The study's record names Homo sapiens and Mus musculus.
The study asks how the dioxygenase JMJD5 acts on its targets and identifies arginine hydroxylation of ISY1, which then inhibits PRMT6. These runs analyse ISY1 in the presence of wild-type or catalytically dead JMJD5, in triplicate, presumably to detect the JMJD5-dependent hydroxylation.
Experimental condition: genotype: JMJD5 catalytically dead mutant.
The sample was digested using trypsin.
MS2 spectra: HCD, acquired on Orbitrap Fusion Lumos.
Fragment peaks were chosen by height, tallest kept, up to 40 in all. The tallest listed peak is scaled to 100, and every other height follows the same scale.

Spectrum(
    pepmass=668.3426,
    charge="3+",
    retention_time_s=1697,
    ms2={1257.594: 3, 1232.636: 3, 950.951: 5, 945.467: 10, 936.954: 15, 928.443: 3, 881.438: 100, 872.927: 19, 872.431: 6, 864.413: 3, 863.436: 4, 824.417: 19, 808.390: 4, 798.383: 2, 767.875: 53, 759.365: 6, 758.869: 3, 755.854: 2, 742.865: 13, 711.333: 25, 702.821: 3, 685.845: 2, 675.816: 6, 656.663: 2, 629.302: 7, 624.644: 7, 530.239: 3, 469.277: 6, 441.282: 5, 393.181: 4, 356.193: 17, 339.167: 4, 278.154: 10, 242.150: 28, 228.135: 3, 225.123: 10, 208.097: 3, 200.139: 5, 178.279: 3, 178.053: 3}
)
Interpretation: LQNIIASRATQYNHDMK [almost certain]
Monoisotopic mass: 2002.0054 Da
Matched intensity: 85%
Bonds covered: 9 of 16
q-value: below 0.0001
Protein: Afadin- and alpha-actinin-binding protein (SSX2IP, Q9Y2D8)
Position in protein: 183-199
Taxon: Homo sapiens
Precursor neutral mass: 2002.006 Da
Fragment annotation: {"y15^2": 881.438, "y13^2": 767.875, "b2": 242.150, "y12^2": 711.333, "y15-NH3^2": 872.927, "y14^2": 824.417, "b3": 356.193, "y16-NH3^2": 936.954, "b2-NH3": 225.123, "y2": 278.154, "y16^2": 945.467, "y11^2": 675.816, "y13-NH3^2": 759.365, "b4": 469.277, "y15-H2O^2": 872.431, "a4": 441.282, "int. NI-CO": 200.139, "y3": 393.181, "b15^2": 863.436, "b3-NH3": 339.167, "y4": 530.239, "y13-H2O^2": 758.869, "y12-NH3^2": 702.821, "int. NI": 228.135}